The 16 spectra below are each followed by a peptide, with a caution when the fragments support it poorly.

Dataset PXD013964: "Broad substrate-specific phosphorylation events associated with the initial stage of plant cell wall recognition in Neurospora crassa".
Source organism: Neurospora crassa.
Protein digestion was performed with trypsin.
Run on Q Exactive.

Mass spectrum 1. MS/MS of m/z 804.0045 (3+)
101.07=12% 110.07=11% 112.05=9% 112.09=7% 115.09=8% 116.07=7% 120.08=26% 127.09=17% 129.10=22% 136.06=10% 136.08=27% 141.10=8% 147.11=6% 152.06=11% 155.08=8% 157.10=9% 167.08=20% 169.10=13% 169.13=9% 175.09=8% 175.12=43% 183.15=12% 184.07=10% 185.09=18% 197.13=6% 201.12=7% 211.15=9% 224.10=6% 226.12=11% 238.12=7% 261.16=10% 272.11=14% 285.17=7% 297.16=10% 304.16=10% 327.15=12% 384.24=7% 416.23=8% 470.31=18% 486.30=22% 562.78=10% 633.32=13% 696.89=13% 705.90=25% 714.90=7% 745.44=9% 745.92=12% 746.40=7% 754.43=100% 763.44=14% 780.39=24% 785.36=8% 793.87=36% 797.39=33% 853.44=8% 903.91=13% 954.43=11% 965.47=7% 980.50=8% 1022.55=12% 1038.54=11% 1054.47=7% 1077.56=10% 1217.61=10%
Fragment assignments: y1 +R at 175.12; y4 +PSG at 416.23; y8 at 853.44; y10++ +RD at 562.78; y14++ at 793.87; y16++ +GY at 903.91; y17++ +T at 954.43; y14-NH3++ at 785.36; y19-H3PO4++ at 1054.47; b3-H3PO4 at 272.11; a2 at 175.09; imm Q at 101.07; imm H at 110.07; imm R-NH3 at 112.09; imm Y at 136.08
Best hit: AMS[Phospho]MTGYPSYDRDAHQTPSGR selected as M+2, high, 85%
PTMs: phosphorylation on S3 | Protein match: Rho guanyl nucleotide exchange factor (rgf1, Q7SHY5) | Residues the ladder does not order: A1-M4, G6-Y7, P8-D11, R12-D13, A14-T17, P18-G20

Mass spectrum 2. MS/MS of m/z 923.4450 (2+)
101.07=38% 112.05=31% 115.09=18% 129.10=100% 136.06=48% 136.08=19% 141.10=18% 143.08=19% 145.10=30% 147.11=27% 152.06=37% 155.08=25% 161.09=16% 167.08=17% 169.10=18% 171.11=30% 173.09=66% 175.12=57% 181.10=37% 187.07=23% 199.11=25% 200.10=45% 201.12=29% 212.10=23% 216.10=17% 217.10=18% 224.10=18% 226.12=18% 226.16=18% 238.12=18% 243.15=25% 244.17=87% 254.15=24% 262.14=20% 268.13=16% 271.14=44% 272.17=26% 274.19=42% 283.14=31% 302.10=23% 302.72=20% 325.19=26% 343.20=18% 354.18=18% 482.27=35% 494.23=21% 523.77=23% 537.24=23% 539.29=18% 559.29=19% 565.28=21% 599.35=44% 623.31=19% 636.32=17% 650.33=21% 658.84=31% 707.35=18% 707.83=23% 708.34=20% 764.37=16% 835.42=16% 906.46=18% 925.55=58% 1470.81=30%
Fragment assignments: y1 +R at 175.12; y2 +P at 272.17; b2 +PG at 155.08; b8 at 707.35; imm Q at 101.07
Best hit: PGPNAAAQAAVT[Phospho]AAM[Oxidation]RPR, low, 60%

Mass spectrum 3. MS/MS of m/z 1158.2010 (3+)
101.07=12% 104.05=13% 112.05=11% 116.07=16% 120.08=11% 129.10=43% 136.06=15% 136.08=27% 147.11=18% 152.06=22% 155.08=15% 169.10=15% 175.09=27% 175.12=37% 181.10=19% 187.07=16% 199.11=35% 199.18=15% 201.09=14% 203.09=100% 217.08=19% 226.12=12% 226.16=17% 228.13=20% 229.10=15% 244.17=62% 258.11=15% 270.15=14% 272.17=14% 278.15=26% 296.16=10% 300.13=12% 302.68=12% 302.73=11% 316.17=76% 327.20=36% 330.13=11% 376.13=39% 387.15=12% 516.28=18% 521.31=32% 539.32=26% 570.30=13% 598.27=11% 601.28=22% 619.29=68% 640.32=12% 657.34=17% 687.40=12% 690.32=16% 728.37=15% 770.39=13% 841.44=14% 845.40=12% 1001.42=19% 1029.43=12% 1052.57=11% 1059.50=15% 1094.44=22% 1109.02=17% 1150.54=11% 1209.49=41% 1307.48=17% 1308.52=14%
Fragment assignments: y1 +K at 147.11; y2 +P at 244.17; y5 +PPT[Phospho] at 619.29; y6 +A at 690.32; b2 +MA at 203.09; b3 +I at 316.17; b6 +LNN at 657.34; b7 +A at 728.37; y1-H2O at 129.10; y2-H2O at 226.16; y3-H3PO4 at 327.20; y5-H3PO4 at 521.31; y5-H2O at 601.28; b6-NH3 at 640.32; a2 at 175.09; int. NNA at 300.13; int. PPT[Phospho] at 376.13; imm M at 104.05
Best hit: MAILNNASGSVDAS[Phospho]PSVSRASTEEVEVAPPT[Phospho]PK selected as M+1, very low, 30%; alternatively MAILNNASGSVDASPSVSRAS[Phospho]TEEVEVAPPT[Phospho]PK selected as M+1, very low, 15%; alternatively MAILNNASGSVDASPS[Phospho]VSRASTEEVEVAPPT[Phospho]PK selected as M+1, very low, 10%; alternatively MAILNNASGSVDASPSVSRAST[Phospho]EEVEVAPPT[Phospho]PK selected as M+1, very low, 10%
These differ only in where the modification sits.

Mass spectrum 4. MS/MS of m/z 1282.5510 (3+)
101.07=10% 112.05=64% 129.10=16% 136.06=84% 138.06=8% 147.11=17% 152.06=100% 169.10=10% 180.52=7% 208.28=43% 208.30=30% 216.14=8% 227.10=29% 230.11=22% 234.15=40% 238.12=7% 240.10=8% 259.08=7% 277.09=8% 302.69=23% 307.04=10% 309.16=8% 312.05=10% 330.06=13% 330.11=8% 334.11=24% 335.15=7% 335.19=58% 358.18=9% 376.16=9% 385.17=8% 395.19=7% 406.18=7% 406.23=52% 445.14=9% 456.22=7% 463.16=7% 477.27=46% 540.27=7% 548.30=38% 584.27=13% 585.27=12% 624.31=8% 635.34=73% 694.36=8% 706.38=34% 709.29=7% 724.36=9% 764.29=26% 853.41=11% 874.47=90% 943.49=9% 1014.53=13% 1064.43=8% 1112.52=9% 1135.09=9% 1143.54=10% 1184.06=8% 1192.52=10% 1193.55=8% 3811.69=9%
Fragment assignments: y1 +K at 147.11; y2 +S at 234.15; y3 +T at 335.19; y4 +A at 406.23; y5 +A at 477.27; y6 +A at 548.30; y7 +S at 635.34; y8 +A at 706.38; y10 +PA at 874.47; y24++ at 1192.52; b7 at 764.29; b11 at 1064.43; y1-H2O at 129.10; y2-H2O at 216.14; y11-H3PO4 at 943.49; y12-H3PO4 at 1014.53; y24-H3PO4++ at 1143.54; int. PA at 169.10; int. PE at 227.10; int. QT at 230.11; int. EM[Oxidation]-H2O at 259.08; int. EM[Oxidation] at 277.09; int. M[Oxidation]AD at 334.11; int. APES at 385.17; int. PAPE at 395.19; int. PESAAQ at 584.27; imm Q at 101.07
Best hit: SDVEM[Oxidation]ADASAAQTPAPESAAQTQQTDDAS[Phospho]PAASAAATSK selected as M+1, high, 90%
PTMs: oxidation on M5 and phosphorylation on S29 | Protein match: PWWP domain-containing protein (crf4-3, Q7SH45) | Residues the ladder does not order: S1-D7, A8-A11, Q12-A15, P16-S29, P30-A31

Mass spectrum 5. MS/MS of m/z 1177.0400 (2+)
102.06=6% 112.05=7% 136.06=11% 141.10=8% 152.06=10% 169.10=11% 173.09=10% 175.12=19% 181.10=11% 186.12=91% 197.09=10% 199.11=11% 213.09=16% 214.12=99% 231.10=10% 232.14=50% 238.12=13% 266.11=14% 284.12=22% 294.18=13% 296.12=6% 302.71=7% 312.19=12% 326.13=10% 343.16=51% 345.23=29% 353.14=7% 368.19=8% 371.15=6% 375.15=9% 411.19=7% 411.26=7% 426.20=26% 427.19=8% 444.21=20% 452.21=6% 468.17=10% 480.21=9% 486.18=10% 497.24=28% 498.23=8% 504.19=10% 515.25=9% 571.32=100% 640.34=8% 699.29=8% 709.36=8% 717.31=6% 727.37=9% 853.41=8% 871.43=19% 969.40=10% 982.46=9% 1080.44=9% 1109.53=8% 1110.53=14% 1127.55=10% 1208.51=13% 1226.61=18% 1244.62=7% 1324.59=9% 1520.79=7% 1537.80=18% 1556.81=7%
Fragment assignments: y1 +R at 175.12; y2 +G at 232.14; y3 +L at 345.23; y5 +PE at 571.32; y9 at 969.40; y12 +VQQ at 1324.59; b2 +NV at 214.12; b3 +E at 343.16; b4 +T at 444.21; b5 +A at 515.25; b7 +SD at 717.31; y6-H3PO4 at 640.34; y7-H3PO4 at 727.37; y9-H3PO4 at 871.43; y10-NH3 at 1080.44; y11-NH3 at 1208.51; y12-H3PO4 at 1226.61; y15-H3PO4 at 1537.80; b2-NH3 at 197.09; b3-NH3 at 326.13; b4-H2O at 426.20; b5-H2O at 497.24; b7-H2O at 699.29; b11-NH3 at 1110.53; a2 at 186.12; int. TA at 173.09; int. PT-H2O at 181.10; int. PT at 199.11; int. DP at 213.09; int. ET at 231.10; int. PTI-H2O at 294.18; int. PTI at 312.19; int. ASDP at 371.15; int. TASD at 375.15; imm E at 102.06
Best hit: NVETASDPTIVQQGSSS[Phospho]PELGR selected as M+1, high, 95%
PTMs: phosphorylation on S17 | Protein match: Uncharacterized protein (NCU01283, V5IMD1) | Residues the ladder does not order: N1-V2, S6-D7, P8-I10, V11-Q13, G14-S17, P18-E19

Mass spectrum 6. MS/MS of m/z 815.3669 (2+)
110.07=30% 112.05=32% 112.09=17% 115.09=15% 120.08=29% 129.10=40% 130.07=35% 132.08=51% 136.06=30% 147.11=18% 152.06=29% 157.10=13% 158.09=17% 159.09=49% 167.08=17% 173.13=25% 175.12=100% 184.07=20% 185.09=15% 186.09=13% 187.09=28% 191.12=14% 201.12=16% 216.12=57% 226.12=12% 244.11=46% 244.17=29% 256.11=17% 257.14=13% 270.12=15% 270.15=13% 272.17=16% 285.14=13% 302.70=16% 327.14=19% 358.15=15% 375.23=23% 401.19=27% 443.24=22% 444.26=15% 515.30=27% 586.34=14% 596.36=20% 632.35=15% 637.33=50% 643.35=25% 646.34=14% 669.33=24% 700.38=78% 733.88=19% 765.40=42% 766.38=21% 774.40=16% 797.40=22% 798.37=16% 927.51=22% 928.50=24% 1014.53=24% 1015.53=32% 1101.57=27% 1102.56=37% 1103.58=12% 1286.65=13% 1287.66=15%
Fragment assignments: y1 +R at 175.12; y3 +SL at 375.23; b2 +GW at 244.11; b4 +GG at 358.15; y1-NH3 at 158.09; y4-H3PO4 at 444.26; y5-H3PO4 at 515.30; y6-H3PO4 at 586.34; y7-H3PO4 at 643.35; y8-H3PO4 at 700.38; y10-H3PO4 at 927.51; y11-H3PO4 at 1014.53; y12-H3PO4 at 1101.57; y15-H3PO4 at 1286.65; a2 at 216.12; int. GGA at 186.09; imm R-NH3 at 112.09; imm W at 159.09; y11-H3PO4 isotope at 1015.53; y12-H3PO4 isotope at 1102.56; y15-H3PO4 isotope at 1287.66
Best hit: GWGGASSLNGGAAS[Phospho]SLR selected as M+2, moderate, 65%; alternatively GWGGASSLNGGAASS[Phospho]LR selected as M+2, very low, 5%
These differ only in where the modification sits.

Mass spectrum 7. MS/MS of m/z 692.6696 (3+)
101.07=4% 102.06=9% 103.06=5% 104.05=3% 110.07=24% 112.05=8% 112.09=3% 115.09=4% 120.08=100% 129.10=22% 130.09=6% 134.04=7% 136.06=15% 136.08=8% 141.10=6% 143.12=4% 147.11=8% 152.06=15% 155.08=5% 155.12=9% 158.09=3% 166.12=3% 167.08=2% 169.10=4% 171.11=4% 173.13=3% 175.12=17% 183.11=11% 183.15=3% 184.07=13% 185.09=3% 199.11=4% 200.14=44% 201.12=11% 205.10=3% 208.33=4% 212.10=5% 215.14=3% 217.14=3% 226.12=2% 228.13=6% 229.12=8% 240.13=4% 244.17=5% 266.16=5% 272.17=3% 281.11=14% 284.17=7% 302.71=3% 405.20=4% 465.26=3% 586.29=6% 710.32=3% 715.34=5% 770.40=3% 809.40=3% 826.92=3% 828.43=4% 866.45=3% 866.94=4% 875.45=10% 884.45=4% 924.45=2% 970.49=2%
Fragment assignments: y1 +K at 147.11; y2 +H at 284.17; y5 +SSQ at 586.29; y6 +E at 715.34; y7 +L at 828.43; y16++ at 924.45; b2 +NL at 228.13; y1-H2O at 129.10; y1-NH3 at 130.09; y2-H2O at 266.16; y15-H3PO4++ at 826.92; y16-H3PO4++ at 875.45; a2 at 200.14; imm Q at 101.07; imm E at 102.06; imm H at 110.07; imm R-NH3 at 112.09
Best hit: NLPNSGRES[Phospho]VLLESSQHK selected as M+1, low, 55%; alternatively NLPNS[Phospho]GRESVLLESSQHK selected as M+1, very low, 35%
These differ only in where the modification sits.
Protein match: Uncharacterized protein (NCU07398, Q7S1L6)

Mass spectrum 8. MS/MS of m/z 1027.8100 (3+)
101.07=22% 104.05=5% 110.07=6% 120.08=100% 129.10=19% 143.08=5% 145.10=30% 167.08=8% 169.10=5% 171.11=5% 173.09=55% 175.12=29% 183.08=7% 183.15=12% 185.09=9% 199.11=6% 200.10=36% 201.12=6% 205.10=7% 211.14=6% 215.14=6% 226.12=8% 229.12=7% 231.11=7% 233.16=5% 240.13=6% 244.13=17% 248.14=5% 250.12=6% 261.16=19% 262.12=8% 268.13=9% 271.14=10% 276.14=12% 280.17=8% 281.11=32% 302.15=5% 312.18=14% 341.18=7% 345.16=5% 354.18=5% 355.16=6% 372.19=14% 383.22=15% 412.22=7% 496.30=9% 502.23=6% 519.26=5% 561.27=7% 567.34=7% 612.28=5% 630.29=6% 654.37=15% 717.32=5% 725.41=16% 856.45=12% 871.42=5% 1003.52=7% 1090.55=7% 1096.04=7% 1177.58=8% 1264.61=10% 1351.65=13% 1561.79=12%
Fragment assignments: y1 +R at 175.12; y2 +H at 312.18; y3 +A at 383.22; y4 +L at 496.30; y5 +A at 567.34; y6 +S at 654.37; y7 +A at 725.41; y8 +M at 856.45; y9 +F at 1003.52; y10 +S at 1090.55; y11 +S at 1177.58; y12 +S at 1264.61; y13 +S at 1351.65; y15 +PI at 1561.79; b2 +TA at 173.09; b3 +A at 244.13; b4 +Q at 372.19; b5 +F at 519.26; y21-H3PO4++ at 1096.04; b3-H2O at 226.12; b4-H2O at 354.18; b4-NH3 at 355.16; b5-NH3 at 502.23; a2 at 145.10; int. AA at 143.08; int. SP-H2O at 167.08; int. PI-CO at 183.15; int. SP at 185.09; int. AQ at 200.10; int. IS at 201.12; int. PI at 211.14; int. QF-CO at 248.14; int. AAQ at 271.14; int. QF at 276.14; int. PSTFQ at 561.27; imm Q at 101.07; imm M at 104.05; imm H at 110.07; imm F at 120.08
Best hit: TAAQFSVSPSTFQS[Phospho]PISSSSFMASALAHR selected as M+1, moderate, 75%; alternatively TAAQFSVSPS[Phospho]TFQSPISSSSFMASALAHR selected as M+1, very low, 10%; alternatively TAAQFSVS[Phospho]PSTFQSPISSSSFMASALAHR selected as M+1, very low, 10%; alternatively TAAQFSVSPST[Phospho]FQSPISSSSFMASALAHR selected as M+1, very low, 5%
These differ only in where the modification sits.
Protein match: 2-oxoglutarate reductase (NCU01439, Q7RWH3)

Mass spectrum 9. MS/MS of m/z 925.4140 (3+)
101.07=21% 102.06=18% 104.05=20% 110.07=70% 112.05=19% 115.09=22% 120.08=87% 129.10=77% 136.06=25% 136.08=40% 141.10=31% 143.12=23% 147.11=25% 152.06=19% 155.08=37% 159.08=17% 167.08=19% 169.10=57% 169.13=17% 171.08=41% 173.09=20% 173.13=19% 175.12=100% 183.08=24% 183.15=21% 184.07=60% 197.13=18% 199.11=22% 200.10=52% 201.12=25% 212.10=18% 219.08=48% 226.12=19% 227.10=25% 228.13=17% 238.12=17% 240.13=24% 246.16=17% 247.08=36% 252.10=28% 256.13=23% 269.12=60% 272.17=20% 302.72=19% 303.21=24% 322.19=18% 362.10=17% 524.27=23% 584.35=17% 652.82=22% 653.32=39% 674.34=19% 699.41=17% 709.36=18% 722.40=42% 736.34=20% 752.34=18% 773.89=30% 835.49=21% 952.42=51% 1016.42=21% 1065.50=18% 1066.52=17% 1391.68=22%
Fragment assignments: y1 +R at 175.12; y2 +F at 322.19; y4 +AM at 524.27; y8 at 1016.42; b2 +AQ at 200.10; y6-CH4SO at 736.34; y8-CH4SO at 952.42; y9-CH4SO at 1065.50; b2-NH3 at 183.08; b3-H3PO4 at 269.12; b13-H3PO4++ at 652.82; b14-H3PO4++ at 709.36; b15-H3PO4++ at 773.89; imm Q at 101.07; imm E at 102.06; imm M at 104.05; imm H at 110.07; imm F at 120.08; b13-H3PO4++ isotope at 653.32
Best hit: AQS[Phospho]LAGHRPSSTELEISEM[Oxidation]EAMFR selected as M+1, moderate, 75%; alternatively AQSLAGHRPS[Phospho]STELEISEM[Oxidation]EAMFR selected as M+1, very low, 5%; alternatively AQSLAGHRPSS[Phospho]TELEISEM[Oxidation]EAMFR selected as M+1, very low, 5%
These differ only in where the modification sits.
Protein match: Uncharacterized protein (NCU02272, Q7S594)

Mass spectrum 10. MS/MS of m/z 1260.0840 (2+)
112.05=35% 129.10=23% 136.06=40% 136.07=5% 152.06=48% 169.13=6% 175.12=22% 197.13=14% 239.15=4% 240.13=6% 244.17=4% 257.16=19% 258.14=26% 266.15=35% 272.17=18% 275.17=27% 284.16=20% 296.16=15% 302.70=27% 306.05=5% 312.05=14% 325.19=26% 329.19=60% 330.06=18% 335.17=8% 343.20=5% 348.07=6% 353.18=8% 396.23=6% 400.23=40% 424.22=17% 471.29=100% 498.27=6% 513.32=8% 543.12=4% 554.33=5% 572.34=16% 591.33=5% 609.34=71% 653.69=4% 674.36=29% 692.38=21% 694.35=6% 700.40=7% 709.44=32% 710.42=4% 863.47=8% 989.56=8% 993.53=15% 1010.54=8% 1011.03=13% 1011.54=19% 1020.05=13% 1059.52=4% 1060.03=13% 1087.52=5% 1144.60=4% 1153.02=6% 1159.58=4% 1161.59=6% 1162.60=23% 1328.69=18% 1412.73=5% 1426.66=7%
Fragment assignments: y2 +QK at 275.17; y4 +PV at 471.29; y5 +T at 572.34; y6 +Q at 700.40; y7 +Y at 863.47; y10 +PTT at 1162.60; y12 +PS[Phospho] at 1426.66; y1-H2O at 129.10; y2-H2O at 257.16; y2-NH3 at 258.14; y5-H2O at 554.33; y10-H2O at 1144.60; y12-H3PO4 at 1328.69; y20-H3PO4++ at 1059.52; y22-H3PO4++ at 1159.58; b3-H2O at 284.16; b11-H3PO4 at 993.53; int. PPA at 266.15; int. PVQ at 325.19; int. PPAS at 353.18; int. PPASA at 424.22; int. T[Phospho]PS[Phospho]P at 543.12; imm Y at 136.07; y20-H3PO4++ isotope at 1060.03
Best hit: TSLPPASAGKT[Phospho]PS[Phospho]PTTYQTPVQK selected as M+2, low, 45%; alternatively TS[Phospho]LPPASAGKTPS[Phospho]PTTYQTPVQK selected as M+2, very low, 20%; alternatively T[Phospho]SLPPASAGKTPS[Phospho]PTTYQTPVQK selected as M+2, very low, 15%
These differ only in where the modification sits.
Protein match: Coronin (crn, Q7RXM4)

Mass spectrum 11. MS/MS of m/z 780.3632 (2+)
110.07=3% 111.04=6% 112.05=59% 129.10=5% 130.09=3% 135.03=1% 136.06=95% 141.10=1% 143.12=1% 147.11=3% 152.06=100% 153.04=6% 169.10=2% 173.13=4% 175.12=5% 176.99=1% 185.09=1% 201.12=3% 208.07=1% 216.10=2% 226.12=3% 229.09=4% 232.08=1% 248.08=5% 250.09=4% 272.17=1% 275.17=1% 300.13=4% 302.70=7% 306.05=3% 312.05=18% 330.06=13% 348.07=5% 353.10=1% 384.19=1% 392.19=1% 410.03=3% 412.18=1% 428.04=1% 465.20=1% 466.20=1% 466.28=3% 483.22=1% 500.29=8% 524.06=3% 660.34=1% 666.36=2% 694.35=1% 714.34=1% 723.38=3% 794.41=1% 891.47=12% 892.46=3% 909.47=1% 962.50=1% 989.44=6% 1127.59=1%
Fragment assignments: y1 +K at 147.11; y2 +Q at 275.17; y4 +PQ at 500.29; y9 at 989.44; b2 +SL at 201.12; y1-H2O at 129.10; y1-NH3 at 130.09; y6-H3PO4 at 666.36; y7-H3PO4 at 723.38; y8-H3PO4 at 794.41; y9-H3PO4 at 891.47; y10-H3PO4 at 962.50; b4-NH3 at 412.18; b5-NH3 at 483.22; a2 at 173.13
Best hit: SLNNAAPAGPS[Phospho]PQQK, high, 90%
PTMs: phosphorylation on S11 | Protein match: G2/M phase checkpoint control protein Sum2 (NCU03366, Q7RX24) | Residues the ladder does not order: S1-L2, N3-A6, P7-S11, P12-Q13

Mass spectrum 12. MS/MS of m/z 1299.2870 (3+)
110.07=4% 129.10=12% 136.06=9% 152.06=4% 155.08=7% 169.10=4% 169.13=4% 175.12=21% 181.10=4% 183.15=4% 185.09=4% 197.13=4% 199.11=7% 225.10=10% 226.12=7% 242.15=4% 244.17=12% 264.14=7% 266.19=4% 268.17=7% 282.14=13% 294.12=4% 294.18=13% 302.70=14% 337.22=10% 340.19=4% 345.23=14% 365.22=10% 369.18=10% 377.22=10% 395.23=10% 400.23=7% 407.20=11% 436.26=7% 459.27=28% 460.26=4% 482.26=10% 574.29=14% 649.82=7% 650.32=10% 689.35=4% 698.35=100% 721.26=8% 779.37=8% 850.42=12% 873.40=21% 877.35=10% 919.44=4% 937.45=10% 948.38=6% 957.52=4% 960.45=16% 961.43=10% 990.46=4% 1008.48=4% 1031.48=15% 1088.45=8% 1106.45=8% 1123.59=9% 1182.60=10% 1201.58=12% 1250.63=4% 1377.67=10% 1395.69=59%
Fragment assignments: y1 +R at 175.12; y3 +GI at 345.23; y4 +N at 459.27; y5 +D at 574.29; y8 +PSD at 873.40; y9 +S at 960.45; y10 +A at 1031.48; y12 +GI at 1201.58; y13++ +P at 649.82; y14 +P at 1395.69; y14++ at 698.35; b2 +SH at 225.10; b6 at 721.26; b8 +GV at 877.35; b9 +A at 948.38; b11 +SA at 1106.45; y14-H2O at 1377.67; y14-H2O++ at 689.35; b3-H3PO4 at 294.12; b4-H3PO4 at 407.20; b8-H3PO4 at 779.37; b10-H3PO4 at 937.45; b11-H3PO4 at 1008.48; b11-H2O at 1088.45; int. PG at 155.08; int. AP at 169.10; int. PV-CO at 169.13; int. PT-H2O at 181.10; int. SP at 185.09; int. PV at 197.13; int. PT at 199.11; int. GIA at 242.15; int. SPP-H2O at 264.14; int. PGI at 268.17; int. SPP at 282.14; int. PPV at 294.18; int. PLE at 340.19; int. PPGI at 365.22; int. PPVT at 395.23; int. PPGIA at 436.26; int. PPVTS at 482.26; imm H at 110.07; y13++ isotope at 650.32
Best hit: SHS[Phospho]LTDGVASAPLESPPVTSPTTSVPPGIASPSDDNGIR selected as M+2, moderate, 75%; alternatively SHSLT[Phospho]DGVASAPLESPPVTSPTTSVPPGIASPSDDNGIR selected as M+2, very low, 10%
These differ only in where the modification sits.
Protein match: RING-type E3 ubiquitin transferase (NCU06269, Q7SB71)

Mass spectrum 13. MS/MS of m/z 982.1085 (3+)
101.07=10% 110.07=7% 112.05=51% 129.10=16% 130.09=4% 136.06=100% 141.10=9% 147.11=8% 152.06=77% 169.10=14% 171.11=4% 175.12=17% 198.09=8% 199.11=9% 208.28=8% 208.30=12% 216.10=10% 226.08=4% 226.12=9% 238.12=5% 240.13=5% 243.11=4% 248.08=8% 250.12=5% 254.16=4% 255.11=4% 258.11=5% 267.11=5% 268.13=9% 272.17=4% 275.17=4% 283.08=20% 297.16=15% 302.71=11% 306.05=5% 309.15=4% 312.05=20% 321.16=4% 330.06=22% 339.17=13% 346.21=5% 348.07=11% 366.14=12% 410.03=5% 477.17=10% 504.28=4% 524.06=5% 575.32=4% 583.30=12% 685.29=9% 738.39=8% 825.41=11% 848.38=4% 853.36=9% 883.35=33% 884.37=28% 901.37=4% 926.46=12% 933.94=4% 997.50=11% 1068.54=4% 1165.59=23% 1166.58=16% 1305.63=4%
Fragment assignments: y1 +K at 147.11; y3 +GA at 275.17; y4 +A at 346.21; y6 +SA at 504.28; y7 +A at 575.32; y8 +Y at 738.39; y9 +S at 825.41; y10 +T at 926.46; y11 +A at 997.50; y12 +A at 1068.54; y13 +P at 1165.59; y13++ at 583.30; y1-H2O at 129.10; y1-NH3 at 130.09; y15-H3PO4 at 1305.63; b3-H2O at 258.11; imm Q at 101.07
Best hit: TSSASQQNQNPAQPTS[Phospho]APAATSYASAAGAK selected as M+1, low, 40%; alternatively TSSASQQNQNPAQPT[Phospho]SAPAATSYASAAGAK selected as M+1, very low, 15%; alternatively TSSAS[Phospho]QQNQNPAQPTSAPAATSYASAAGAK selected as M+1, very low, 15%; alternatively TSS[Phospho]ASQQNQNPAQPTSAPAATSYASAAGAK selected as M+1, very low, 5%
These differ only in where the modification sits.

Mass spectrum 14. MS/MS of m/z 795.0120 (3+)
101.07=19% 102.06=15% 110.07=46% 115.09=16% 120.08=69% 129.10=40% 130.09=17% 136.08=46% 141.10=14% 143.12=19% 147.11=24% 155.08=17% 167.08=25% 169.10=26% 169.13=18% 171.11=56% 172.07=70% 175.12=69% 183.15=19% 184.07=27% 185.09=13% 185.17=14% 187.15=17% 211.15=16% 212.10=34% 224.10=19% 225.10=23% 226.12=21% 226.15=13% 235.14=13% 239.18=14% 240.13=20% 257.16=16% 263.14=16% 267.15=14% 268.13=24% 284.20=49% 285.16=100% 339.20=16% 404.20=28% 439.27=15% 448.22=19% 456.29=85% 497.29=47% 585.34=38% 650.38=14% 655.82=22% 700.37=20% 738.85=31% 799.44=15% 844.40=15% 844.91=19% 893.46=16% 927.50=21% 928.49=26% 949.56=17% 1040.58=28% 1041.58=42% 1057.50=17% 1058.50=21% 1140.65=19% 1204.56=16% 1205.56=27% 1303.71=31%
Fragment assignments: y1 +R at 175.12; y4 +PAL at 456.29; y6 +GH at 650.38; y8 +NE at 893.46; y13++ at 738.85; y15++ +PN at 844.40; y4-NH3 at 439.27; int. GAP at 226.12; imm E at 102.06; imm H at 110.07; imm F at 120.08; y15++ isotope at 844.91
Best hit: SGS[Phospho]PTGGAPNPFSDHNEGHPALR selected as M+1, low, 40%; alternatively S[Phospho]GSPTGGAPNPFSDHNEGHPALR selected as M+1, very low, 25%; alternatively SGSPT[Phospho]GGAPNPFSDHNEGHPALR selected as M+1, very low, 20%
These differ only in where the modification sits.
Protein match: Extracellular membrane protein CFEM domain-containing protein (NCU08681, Q7S8V4)

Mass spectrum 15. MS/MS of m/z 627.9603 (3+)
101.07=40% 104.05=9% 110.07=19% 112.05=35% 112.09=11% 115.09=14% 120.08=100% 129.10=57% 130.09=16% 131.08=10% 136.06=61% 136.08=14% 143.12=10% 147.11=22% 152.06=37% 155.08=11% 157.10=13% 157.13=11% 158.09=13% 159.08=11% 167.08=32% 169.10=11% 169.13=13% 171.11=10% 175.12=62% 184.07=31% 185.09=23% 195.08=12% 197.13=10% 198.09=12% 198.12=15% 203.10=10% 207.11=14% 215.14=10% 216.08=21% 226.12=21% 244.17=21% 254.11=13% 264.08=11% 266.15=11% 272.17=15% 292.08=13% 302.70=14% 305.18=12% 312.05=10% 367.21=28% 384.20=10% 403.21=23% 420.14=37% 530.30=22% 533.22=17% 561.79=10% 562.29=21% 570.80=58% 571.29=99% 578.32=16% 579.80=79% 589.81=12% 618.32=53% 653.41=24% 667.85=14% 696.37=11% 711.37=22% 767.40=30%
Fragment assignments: y1 +K at 147.11; y3 +TG at 305.18; y5 +PQ at 530.30; b2 +C[Carbamidomethyl]M at 292.08; b3 +Q at 420.14; b4 +L at 533.22; y1-H2O at 129.10; y1-NH3 at 130.09; y7-H3PO4 at 696.37; y8-H3PO4 at 767.40; y8-H3PO4++ at 384.20; a2 at 264.08; imm Q at 101.07; imm M at 104.05
Best hit: C[Carbamidomethyl]MQLVSPSLAS[Phospho]PPQTGK selected as M+1, low, 60%

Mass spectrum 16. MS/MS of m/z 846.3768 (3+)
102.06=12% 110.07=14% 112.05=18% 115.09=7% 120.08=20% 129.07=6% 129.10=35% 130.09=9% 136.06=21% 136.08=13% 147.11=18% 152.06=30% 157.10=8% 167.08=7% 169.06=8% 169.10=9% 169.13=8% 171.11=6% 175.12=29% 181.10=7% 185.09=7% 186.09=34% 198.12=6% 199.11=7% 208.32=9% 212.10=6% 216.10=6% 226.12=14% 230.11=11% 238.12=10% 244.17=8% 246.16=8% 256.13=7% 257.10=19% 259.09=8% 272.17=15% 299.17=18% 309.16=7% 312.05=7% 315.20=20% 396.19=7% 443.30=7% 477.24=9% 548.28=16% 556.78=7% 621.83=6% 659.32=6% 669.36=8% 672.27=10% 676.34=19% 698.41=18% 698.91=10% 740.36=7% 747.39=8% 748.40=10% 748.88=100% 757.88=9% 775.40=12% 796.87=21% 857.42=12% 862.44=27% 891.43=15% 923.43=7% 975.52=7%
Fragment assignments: y1 +R at 175.12; y4 +STN at 477.24; y5 +A at 548.28; y6 +Q at 676.34; y7 +V at 775.40; y8 +S at 862.44; y9 +I at 975.52; b2 +GQ at 186.09; b3 +L at 299.17; b7 at 659.32; y12-H3PO4++ at 621.83; b2-NH3 at 169.06; int. ASA-H2O at 212.10; int. ASA at 230.11
Best hit: GQLMASAATT[Phospho]PSS[Phospho]PTISVQASTNR selected as M+1, low, 40%; alternatively GQLMASAATTPS[Phospho]S[Phospho]PTISVQASTNR selected as M+1, very low, 10%; alternatively GQLMASAAT[Phospho]TPSS[Phospho]PTISVQASTNR selected as M+1, very low, 10%; alternatively GQLMAS[Phospho]AATTPSS[Phospho]PTISVQASTNR selected as M+1, very low, 5%
These differ only in where the modification sits.